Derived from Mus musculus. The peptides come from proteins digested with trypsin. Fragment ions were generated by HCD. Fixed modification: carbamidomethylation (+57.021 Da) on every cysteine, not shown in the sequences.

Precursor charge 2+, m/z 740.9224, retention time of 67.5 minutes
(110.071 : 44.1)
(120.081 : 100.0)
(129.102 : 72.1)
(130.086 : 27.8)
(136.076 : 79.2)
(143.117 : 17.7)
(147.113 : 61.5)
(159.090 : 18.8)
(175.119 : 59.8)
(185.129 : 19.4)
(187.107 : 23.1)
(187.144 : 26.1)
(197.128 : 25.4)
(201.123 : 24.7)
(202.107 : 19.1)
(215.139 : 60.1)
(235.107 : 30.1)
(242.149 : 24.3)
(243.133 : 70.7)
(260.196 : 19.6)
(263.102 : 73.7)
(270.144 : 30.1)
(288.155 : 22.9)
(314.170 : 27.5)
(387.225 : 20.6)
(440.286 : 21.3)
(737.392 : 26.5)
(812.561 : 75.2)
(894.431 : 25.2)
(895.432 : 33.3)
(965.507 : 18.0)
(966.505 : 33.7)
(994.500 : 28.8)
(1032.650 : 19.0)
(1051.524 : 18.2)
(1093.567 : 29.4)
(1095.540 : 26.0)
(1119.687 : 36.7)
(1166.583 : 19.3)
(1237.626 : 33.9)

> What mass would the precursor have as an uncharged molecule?
It comes to 1479.830 Da, via (m/z − 1.00728) × 2.

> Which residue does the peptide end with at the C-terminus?
Lysine [K].

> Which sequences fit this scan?
FDVSGYPTIKILK
Confidence: firm
Runners-up: none in contention

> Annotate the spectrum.
- 147.11: y1
- 260.20: y2
- 812.56: y7
- 1032.65: y9
- 263.10: b2
- 129.10: y1-H2O
- 130.09: y1-NH3
- 235.11: a2
- 440.29: internal PTIK
- 120.08: imm. F
- 136.08: imm. Y

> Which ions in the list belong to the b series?
b2.

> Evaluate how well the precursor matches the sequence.
The computed m/z is 740.9241; the error is therefore -2.3 ppm.

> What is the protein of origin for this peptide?
Protein disulfide-isomerase A4 (Pdia4, P08003), residues 125 to 137.